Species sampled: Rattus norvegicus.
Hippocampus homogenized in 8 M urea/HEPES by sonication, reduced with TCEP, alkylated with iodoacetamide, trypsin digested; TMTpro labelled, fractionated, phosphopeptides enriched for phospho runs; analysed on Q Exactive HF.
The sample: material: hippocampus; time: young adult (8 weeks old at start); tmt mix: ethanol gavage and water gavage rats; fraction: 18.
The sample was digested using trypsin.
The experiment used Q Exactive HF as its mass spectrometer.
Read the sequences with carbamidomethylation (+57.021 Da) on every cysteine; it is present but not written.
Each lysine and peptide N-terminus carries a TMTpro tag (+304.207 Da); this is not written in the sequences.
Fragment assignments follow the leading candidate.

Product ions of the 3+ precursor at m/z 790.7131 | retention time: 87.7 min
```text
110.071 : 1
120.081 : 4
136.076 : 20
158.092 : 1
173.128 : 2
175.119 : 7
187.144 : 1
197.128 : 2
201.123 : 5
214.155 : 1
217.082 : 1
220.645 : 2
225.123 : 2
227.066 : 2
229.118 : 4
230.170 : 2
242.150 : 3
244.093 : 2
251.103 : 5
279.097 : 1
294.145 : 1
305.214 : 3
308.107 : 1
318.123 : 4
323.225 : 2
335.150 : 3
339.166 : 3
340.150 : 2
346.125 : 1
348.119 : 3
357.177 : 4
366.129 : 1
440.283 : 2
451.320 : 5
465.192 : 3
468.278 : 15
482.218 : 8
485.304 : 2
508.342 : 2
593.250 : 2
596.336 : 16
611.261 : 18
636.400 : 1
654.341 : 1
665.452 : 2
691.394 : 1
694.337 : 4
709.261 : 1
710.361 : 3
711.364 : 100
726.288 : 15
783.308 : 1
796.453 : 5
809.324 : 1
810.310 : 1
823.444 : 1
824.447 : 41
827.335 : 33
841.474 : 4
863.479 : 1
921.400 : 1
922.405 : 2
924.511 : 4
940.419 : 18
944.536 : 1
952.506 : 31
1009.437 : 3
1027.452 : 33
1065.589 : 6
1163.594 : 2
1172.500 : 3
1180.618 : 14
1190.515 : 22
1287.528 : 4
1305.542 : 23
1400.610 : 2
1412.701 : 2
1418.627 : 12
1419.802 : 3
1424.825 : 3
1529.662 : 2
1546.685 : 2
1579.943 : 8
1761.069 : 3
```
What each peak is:
175.119 y(1) +R
335.150 y(2) +C
482.218 y(3) +F
611.261 y(4) +E
726.288 y(5) +D
827.335 y(6) +T
940.419 y(7) +L
1027.452 y(8) +S
1190.515 y(9) +Y
1305.542 y(10) +D
1418.627 y(11) +L
1546.685 y(12) +Q
468.278 b(1) +Y
596.336 b(2) +Q
711.364 b(3) +D
824.447 b(4) +L
952.506 b(5) +Q
1065.589 b(6) +L
1180.618 b(7) +D
158.092 y(1)-NH3
318.123 y(2)-NH3
465.192 y(3)-NH3
593.250 y(4)-H2O
709.261 y(5)-NH3
809.324 y(6)-H2O
810.310 y(6)-NH3
922.405 y(7)-H2O
1009.437 y(8)-H2O
1172.500 y(9)-H2O
1287.528 y(10)-H2O
1400.610 y(11)-H2O
1529.662 y(12)-NH3
694.337 b(3)-NH3
1163.594 b(7)-NH3
1412.701 b(9)-H2O
440.283 a(1)
796.453 a(4)
924.511 a(5)
173.128 int SL-CO
201.123 int SL
214.155 int LQ-CO
217.082 int TD
229.118 int DL
242.150 int LQ
244.093 int QD
251.103 int YS
279.097 int DY
308.107 int FC
346.125 int TDE
348.119 int DYS-H2O
357.177 int QDL
366.129 int DYS
120.081 imm. F
136.076 imm. Y
305.214 intact tag
Candidates:
- YQDLQLDYSLTDEFCR (prob. 0.99)
Mods: only the fixed ones
Formula: C98[13C]7H157N23[15N]2O35S
Share of listed intensity explained: 89%
Bonds covered: 15 of 15
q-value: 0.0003
From protein: Dedicator of cytokinesis 9 (Dock9, F1LSM8)
Protein's organism: Rattus norvegicus
Measured neutral mass: 2369.117 Da
Stretches of unproven order: none